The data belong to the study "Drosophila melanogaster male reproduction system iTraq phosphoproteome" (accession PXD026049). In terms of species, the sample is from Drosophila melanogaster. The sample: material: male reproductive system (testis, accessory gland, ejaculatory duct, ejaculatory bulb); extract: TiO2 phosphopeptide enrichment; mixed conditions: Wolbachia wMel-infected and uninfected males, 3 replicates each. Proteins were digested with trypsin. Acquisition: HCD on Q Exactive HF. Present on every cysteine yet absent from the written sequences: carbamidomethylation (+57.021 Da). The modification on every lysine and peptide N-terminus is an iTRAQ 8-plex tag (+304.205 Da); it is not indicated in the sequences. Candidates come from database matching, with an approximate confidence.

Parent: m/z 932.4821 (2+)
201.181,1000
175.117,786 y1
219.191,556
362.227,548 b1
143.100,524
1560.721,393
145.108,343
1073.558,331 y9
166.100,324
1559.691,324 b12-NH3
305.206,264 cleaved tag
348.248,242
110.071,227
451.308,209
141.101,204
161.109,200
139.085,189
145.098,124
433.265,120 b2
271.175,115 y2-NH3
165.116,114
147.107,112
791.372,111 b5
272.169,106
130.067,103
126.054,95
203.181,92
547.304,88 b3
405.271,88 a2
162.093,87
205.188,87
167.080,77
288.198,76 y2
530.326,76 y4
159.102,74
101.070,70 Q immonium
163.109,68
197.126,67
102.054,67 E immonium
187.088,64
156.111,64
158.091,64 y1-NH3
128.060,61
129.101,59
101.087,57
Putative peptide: GANEDQNMGIEIIR, probability 99%
Modifications: only the fixed ones
Precursor error: +1.8 ppm
Species: Drosophila melanogaster